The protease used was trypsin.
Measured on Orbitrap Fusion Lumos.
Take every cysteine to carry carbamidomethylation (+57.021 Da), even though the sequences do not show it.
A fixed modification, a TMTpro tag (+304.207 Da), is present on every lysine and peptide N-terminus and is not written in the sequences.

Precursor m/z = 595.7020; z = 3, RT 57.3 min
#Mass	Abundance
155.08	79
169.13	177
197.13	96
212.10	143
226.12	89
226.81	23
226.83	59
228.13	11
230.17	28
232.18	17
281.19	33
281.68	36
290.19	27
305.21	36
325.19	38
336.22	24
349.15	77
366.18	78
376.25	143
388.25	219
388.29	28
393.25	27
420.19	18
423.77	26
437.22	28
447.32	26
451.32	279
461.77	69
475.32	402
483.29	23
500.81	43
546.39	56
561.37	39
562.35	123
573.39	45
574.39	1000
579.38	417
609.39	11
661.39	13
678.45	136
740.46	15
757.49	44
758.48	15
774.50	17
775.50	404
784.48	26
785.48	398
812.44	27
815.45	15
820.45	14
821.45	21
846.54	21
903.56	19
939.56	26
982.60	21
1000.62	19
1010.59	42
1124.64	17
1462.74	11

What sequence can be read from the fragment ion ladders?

The precursor sits at m/z 595.7020 with charge 3+, so the neutral mass is 1784.084 Da.

y-ion series, C-terminus onward, starting at 19.018 (water plus a proton):
y1 451.32: +432.30 = K(+304.21)
y2 579.38: +128.06 = Q
y3 678.45: +99.07 = V
y4 775.50: +97.05 = P
y5 846.54: +71.04 = A
y6 903.56: +57.02 = G
y7 1000.62: +97.06 = P
From the last y ion to the whole peptide (MH+): 784.47 = an unresolved gap

The b series goes from the N-terminus, and its starting value is a proton (1.007):
b1 376.25: +375.24 = A with the terminal +304.21
b2 475.32: +99.07 = V
b3 574.39: +99.07 = V
b5 785.48: +211.09 = tentatively N + P, order unknown
b7 939.56: +154.08 = tentatively G + P, order unknown
b8 1010.59: +71.03 = A

These steps get as far as AVV<211.09>PGAPVQK, leaving the gaps open.

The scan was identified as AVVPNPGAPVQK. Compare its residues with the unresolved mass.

The gap of 211.09 is PN, calculated 211.096.
Peptide mass: 1784.081 Da (calculated).

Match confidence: 99%
Peak annotations:
- 155.08: PG internal
- 169.13: VP-CO internal
- 197.13: VP internal
- 212.10: PN internal
- 226.12: PGA internal
- 228.13: VQ internal
- 281.68: y2-NH3++
- 290.19: y2++
- 305.21: intact tag
- 325.19: PVQ internal
- 366.18: PNPG internal
- 376.25: b1
- 388.25: y4++
- 423.77: y5++
- 437.22: PNPGA internal
- 447.32: a2
- 451.32: y1
- 475.32: b2
- 500.81: y7++
- 546.39: a3
- 561.37: y2-H2O
- 562.35: y2-NH3
- 574.39: b3
- 579.38: y2
- 678.45: y3
- 757.49: y4-H2O
- 758.48: y4-NH3
- 775.50: y4
- 785.48: b5
- 846.54: y5
- 903.56: y6
- 939.56: b7
- 982.60: a8
- 1000.62: y7
- 1010.59: b8